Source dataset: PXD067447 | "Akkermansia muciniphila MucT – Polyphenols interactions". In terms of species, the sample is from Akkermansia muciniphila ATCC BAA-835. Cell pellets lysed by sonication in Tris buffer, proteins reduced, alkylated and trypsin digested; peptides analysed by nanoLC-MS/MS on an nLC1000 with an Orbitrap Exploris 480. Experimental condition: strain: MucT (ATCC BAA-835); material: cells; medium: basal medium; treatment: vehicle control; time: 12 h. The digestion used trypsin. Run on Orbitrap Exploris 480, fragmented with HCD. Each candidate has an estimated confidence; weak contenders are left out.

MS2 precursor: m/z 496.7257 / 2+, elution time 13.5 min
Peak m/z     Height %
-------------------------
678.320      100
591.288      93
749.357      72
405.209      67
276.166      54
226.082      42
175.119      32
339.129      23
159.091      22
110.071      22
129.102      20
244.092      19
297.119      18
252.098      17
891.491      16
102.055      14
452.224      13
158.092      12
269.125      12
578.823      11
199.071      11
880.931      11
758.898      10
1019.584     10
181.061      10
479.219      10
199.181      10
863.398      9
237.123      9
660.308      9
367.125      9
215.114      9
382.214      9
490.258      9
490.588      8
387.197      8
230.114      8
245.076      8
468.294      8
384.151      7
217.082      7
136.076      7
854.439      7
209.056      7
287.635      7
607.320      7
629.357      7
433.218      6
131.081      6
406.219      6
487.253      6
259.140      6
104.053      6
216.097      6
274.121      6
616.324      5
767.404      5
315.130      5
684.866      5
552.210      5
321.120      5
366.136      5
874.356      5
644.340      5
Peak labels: y1 +R at 175.119, y2 +T at 276.166, y3 +E at 405.209, y4 +W at 591.288, y5 +S at 678.320, y6 +A at 749.357, y7 +N at 863.398, b2 +EN at 244.092, b3 +A at 315.130, y1-17 at 158.092, y2-17 at 259.140, y3-18 at 387.197, y4-17(2+) at 287.635, y5-18 at 660.308, b2-18 at 226.082, b3-18 at 297.119, b4-18 at 384.151, a1 at 102.055, a2 at 216.097, SW internal at 274.121, immonium W at 159.091
Assignment: ENASWETR (firm, 99%)
Modifications: none
Calculated monoisotopic mass: 991.4359 Da
Intensity explained: 61%
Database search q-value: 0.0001
Source protein: Glycosyltransferase family 1 protein (Amuc_2085, B2UPL6)
Position in protein: 299-306
Observed mass: 991.437 Da
Order not fixed by the main ion series: none